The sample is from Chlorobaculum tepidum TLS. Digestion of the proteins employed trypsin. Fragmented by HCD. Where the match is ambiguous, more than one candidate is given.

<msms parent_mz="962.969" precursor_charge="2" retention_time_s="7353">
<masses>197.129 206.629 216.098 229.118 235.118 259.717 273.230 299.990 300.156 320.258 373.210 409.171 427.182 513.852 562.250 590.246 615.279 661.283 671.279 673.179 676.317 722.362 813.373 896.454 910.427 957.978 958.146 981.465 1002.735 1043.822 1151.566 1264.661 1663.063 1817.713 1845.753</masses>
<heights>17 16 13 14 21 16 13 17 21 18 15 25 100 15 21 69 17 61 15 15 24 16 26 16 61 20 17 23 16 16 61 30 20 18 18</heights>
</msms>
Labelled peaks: 373.210 y3 +PEK; 676.317 y6 +ESS; 813.373 y7 +H; 910.427 y8 +P; 981.465 y9 +A; 1151.566 y11 +GL; 1264.661 y12 +I; 427.182 b4; 590.246 b5 +Y; 661.283 b6 +A; 409.171 b4-H2O; 197.129 a2; 562.250 a5; 235.118 internal PH
Match: [Gln->pyro-Glu]-QLSDYAIGLAPHESSPEK (confidence 99%)
Mods: cyclisation to pyroglutamate on the N-terminus
Elemental formula: C85H129N21O30
Calculated mass: 1923.9214 Da
From protein: Type III restriction system endonuclease, putative (CT1161, Q8KD93)
Location: 602-619
Species: Chlorobaculum tepidum
Observed mass: 1923.923 Da
Order not shown by the fragments: Q1-D4, G8-L9, E13-S15, P16-K18